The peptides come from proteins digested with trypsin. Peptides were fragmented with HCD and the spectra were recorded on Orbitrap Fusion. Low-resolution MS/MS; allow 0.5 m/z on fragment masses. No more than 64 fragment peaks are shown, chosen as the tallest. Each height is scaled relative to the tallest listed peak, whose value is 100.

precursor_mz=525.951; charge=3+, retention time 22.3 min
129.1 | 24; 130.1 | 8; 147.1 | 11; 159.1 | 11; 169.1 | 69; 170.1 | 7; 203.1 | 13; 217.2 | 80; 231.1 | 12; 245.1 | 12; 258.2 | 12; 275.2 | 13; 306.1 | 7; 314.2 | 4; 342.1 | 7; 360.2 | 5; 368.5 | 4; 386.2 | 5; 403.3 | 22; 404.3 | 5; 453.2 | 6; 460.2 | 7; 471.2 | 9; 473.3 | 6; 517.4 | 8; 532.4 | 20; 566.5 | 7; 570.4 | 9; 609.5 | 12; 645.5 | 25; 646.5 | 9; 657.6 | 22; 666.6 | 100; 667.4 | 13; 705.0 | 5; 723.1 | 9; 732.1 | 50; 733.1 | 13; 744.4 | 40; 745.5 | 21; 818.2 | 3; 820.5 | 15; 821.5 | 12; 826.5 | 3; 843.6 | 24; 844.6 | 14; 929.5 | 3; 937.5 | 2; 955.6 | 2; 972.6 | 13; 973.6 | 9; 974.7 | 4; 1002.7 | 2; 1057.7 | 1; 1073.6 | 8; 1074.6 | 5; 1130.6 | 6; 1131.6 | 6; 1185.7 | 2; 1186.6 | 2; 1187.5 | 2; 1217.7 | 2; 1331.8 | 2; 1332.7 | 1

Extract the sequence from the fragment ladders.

Precursor m/z 525.951, charge 3+, neutral mass 1574.831 Da.

y fragments, read from the C-terminus, starting with one water and one proton (19.018):
y1 147.1: +128.1 = K/Q
y2 275.2: +128.1 = K/Q
y3 403.3: +128.1 = K/Q
y4 532.4: +129.1 = E
y5 645.5: +113.1 = L/I
y6 744.4: +98.9 = V
y7 843.6: +99.2 = V
y8 972.6: +129.0 = E
y9 1073.6: +101.0 = T
y10 1130.6: +57.0 = G
y11 1217.7: +87.1 = S
y 1331.8: +114.1 = maybe N, or G + G
MH+ minus the last y ion: 244.0 = maybe D + E, or F + P, or L/I + M, or M(+15.99) + P; order not shown

Putting the steps together: [244.0][114.1]SGTEVVLE(K/Q)(K/Q)(K/Q). This is not a full sequence. I and L are not distinguished.

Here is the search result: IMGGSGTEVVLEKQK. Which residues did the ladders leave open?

244.0: IM, 244.125 by calculation
114.1: GG, 114.043 by calculation
Peptide mass: 1574.834 Da (calculated).

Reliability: 99%
Annotated peaks: y13^2+ (666.6), a2 (217.2), y14^2+ (732.1), y6 (744.4), y5 (645.5), y1-H2O (129.1), y7 (843.6), y13-H2O^2+ (657.6), y3 (403.3), y6 isotope (745.5), y4 (532.4), y7 isotope (844.6), y8 (972.6), y2 (275.2), b2 (245.1), y2-NH3 (258.2), y11^2+ (609.5), y1 (147.1), y5 isotope (646.5), y14-H2O^2+ (723.1), y8 isotope (973.6), y9 (1073.6), y10 (1130.6), y3 isotope (404.3), y3-NH3 (386.2), y9 isotope (1074.6), y7-NH3 (826.5), y8-NH3 (955.6), y11 (1217.7), y13 (1331.8), y13 isotope (1332.7)